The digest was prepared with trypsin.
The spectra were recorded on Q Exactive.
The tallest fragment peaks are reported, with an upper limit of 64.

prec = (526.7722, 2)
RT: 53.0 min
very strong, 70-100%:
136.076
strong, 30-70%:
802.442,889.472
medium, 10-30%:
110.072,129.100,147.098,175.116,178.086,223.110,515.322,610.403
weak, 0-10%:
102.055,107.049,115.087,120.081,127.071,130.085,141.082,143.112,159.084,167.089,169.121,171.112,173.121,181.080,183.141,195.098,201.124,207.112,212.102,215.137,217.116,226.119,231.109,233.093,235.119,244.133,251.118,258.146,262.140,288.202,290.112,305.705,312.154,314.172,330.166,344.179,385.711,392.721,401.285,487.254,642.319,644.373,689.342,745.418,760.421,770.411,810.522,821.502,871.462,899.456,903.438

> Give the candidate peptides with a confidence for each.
{"YSGTENLIR": "99%"}

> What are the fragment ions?
136.076: Y immonium
889.472: y8
802.442: y7
223.110: a2
175.116: y1
515.322: y4
644.373: y5
871.462: y8-H2O
745.418: y6
288.202: y2
102.055: E immonium
401.285: y3
233.093: b2-H2O
290.112: b3-H2O
314.172: y5-NH3++
392.721: y7-H2O++

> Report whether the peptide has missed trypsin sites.
No.

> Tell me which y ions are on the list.
y1, y2, y3, y4, y5, y6, y7 and y8.

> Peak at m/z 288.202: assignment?
m/z 288.202 corresponds to y2, i.e. the last 2 residues (IR), charge 1+.

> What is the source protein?
Phosphoglucosamine mutase (glmM, A8FKE8), residues 409 to 417.